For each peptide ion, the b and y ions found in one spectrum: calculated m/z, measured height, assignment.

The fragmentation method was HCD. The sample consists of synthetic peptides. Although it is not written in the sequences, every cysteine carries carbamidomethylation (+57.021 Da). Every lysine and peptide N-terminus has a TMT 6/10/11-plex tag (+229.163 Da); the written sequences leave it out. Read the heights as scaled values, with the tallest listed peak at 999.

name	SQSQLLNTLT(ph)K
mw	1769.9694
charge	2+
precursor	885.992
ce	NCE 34
m/e	Height	assignment
317.202	90	b1
376.276	250	y1
445.261	60	b2
532.293	40	b3
660.351	120	b4
773.435	140	b5
886.520	999	b6
1000.562	50	b7
1101.610	50	b8
1214.694	30	b9
$$$$

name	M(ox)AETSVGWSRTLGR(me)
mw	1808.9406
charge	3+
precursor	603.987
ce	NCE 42
m/e	Height	assignment
189.135	999	y1
246.156	140	y2
308.698	60	y5 2+
352.214	90	y6 2+
359.240	180	y3
377.206	90	b1
445.254	60	y7 2+
448.243	70	b2
460.288	420	y4
473.764	110	y8 2+
523.299	180	y9 2+
566.815	380	y10 2+
617.339	539	y11 2+
678.333	60	b4
681.860	210	y12 2+
717.378	829	y13 2+
765.365	140	b5
921.455	70	b7
946.522	60	y8
$$$$

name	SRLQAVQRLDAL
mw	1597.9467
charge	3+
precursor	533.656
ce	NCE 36
m/e	Height	assignment
132.102	874	y1
203.139	375	y2
237.155	500	b2 2+
293.697	125	b3 2+
357.727	250	b4 2+
393.245	250	b5 2+
442.779	999	b6 2+
473.303	250	b2
506.809	624	b7 2+
586.387	375	b3
587.351	125	y5
641.401	250	b9 2+
715.410	749	y6
814.478	500	y7
885.515	500	y8
1013.574	125	y9
1126.658	125	y10
$$$$

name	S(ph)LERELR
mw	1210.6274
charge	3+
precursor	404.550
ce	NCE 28
m/e	Height	assignment
175.119	470	y1
287.177	939	y4 2+
288.203	999	y2
351.698	270	y5 2+
397.169	290	b1
398.202	310	b4 2+
408.240	669	y6 2+
417.246	480	y3
462.723	280	b5 2+
519.265	130	b6 2+
639.295	110	b3
$$$$

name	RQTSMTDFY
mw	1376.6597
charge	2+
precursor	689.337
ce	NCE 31
m/e	Height	assignment
182.081	60	y1
329.150	50	y2
386.271	20	b1
417.229	10	b5 2+
467.753	30	b6 2+
525.266	999	b7 2+
598.800	130	b8 2+
702.410	10	b4
833.450	20	b5
934.498	20	b6
1049.525	200	b7
1196.593	20	b8
$$$$

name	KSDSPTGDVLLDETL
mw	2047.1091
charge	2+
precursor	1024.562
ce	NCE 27
m/e	Height	assignment
233.150	60	y2
362.192	20	y3
566.324	10	b7 2+
587.428	40	b1
590.303	40	y5
623.838	440	b8 2+
673.372	390	b9 2+
703.387	30	y6
729.914	839	b10 2+
786.456	599	b11 2+
789.487	330	b3
802.456	30	y7
843.969	999	b12 2+
876.519	70	b4
908.491	739	b13 2+
959.014	440	b14 2+
1074.620	20	b6
1131.641	10	b7
1172.604	20	y11
1246.668	80	b8
1259.637	80	y12
1345.736	60	b9
1458.820	50	b10
$$$$